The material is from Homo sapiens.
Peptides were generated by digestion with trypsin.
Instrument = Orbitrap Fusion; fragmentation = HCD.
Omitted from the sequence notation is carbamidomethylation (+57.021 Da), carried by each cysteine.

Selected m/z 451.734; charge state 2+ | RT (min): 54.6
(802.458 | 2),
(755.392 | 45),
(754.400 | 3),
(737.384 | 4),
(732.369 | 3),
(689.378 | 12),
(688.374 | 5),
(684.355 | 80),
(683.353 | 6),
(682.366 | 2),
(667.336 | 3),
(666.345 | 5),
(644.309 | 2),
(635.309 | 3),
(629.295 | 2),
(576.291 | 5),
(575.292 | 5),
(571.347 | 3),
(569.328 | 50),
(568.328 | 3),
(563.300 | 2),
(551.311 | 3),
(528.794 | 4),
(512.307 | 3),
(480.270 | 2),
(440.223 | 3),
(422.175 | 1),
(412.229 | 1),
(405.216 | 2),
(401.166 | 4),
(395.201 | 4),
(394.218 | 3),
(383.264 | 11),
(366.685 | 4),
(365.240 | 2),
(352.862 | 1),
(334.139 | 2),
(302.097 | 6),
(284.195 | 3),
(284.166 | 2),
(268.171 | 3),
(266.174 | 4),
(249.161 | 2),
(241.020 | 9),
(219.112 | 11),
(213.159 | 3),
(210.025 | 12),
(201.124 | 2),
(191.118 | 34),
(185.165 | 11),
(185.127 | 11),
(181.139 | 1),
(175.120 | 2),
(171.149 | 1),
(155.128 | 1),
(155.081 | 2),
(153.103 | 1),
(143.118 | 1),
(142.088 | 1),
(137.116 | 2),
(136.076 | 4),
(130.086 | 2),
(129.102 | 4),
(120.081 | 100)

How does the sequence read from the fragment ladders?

In neutral form, the 2+ precursor at m/z 451.734 has a mass of 901.453 Da.

The y series is read from the C-terminus and starts from water plus a proton (19.018):
y1 185.127: +166.109 = R(+10.01)
y2 284.195: +99.068 = V
y3 383.264: +99.069 = V
y4 512.307: +129.043 = E
y5 569.328: +57.021 = G
y6 684.355: +115.027 = D
y7 755.392: +71.037 = A
Between the last y ion and the whole peptide (MH+): 147.07 = F

b ions: N-terminus first, starting mass one proton (1.007):
b2 219.112: +218.105 = a gap that may be A + F (this step gives no order)
b3 334.139: +115.027 = D

For the matched peptide, FADGEVVR[Label:13C(6)15N(4)], the calculated mass is 901.453 Da.

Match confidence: 0.99
Peak assignments: 120.08 (imm. F), 185.13 (y1), 191.12 (a2), 219.11 (b2), 284.20 (y2), 302.10 (DGE internal), 334.14 (b3), 383.26 (y3), 401.17 (DGEV internal), 512.31 (y4), 551.31 (y5-H2O), 569.33 (y5), 666.35 (y6-H2O), 684.36 (y6), 737.38 (y7-H2O), 755.39 (y7)